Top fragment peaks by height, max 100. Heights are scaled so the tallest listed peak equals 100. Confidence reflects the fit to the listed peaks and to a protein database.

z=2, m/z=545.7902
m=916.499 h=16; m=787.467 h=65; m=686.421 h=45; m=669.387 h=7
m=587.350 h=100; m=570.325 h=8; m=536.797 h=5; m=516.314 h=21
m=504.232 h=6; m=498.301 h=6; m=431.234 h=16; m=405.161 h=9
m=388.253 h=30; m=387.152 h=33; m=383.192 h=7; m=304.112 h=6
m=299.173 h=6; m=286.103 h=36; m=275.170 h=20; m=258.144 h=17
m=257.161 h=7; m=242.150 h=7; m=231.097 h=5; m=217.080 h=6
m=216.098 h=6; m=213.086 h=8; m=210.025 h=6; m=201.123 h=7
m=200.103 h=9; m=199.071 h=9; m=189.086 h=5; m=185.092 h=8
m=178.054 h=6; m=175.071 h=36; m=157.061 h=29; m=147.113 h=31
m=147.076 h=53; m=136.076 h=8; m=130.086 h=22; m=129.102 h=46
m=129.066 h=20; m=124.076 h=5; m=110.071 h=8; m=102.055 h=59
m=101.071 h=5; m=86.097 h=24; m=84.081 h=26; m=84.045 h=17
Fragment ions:
y1 +K	147.113
y2 +Q	275.170
y3 +L	388.253
y4 +Q	516.314
y5 +A	587.350
y6 +V	686.421
y7 +T	787.467
y8 +E	916.499
b2 +SS	175.071
b3 +E	304.112
b4 +T	405.161
b5 +V	504.232
y1-18	129.102
y1-17	130.086
y2-18	257.161
y2-17	258.144
y4-18	498.301
y5-17	570.325
y6-17	669.387
b2-18	157.061
b3-18	286.103
b4-18	387.152
a2	147.076
internal SE-28	189.086
internal SE-18	199.071
internal AQ	200.103
internal TV	201.123
internal ET-18	213.086
internal SE	217.080
internal ET	231.097
internal QL	242.150
internal VAQ	299.173
imm(E-18)	84.045
imm(K-17)	84.081
imm(L/I)	86.097
imm(Q)	101.071
imm(E)	102.055
Possible sequences:
  SSETVAQLQK, high
PTMs: none
Intensity explained: 90%
Backbone bonds with an ion: 8 of 9
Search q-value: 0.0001
Order taken from the database: none

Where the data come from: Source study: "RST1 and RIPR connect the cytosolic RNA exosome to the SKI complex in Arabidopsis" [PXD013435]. The sample was obtained from Arabidopsis thaliana. The peptides result from digestion with trypsin. Instrument used: Q Exactive.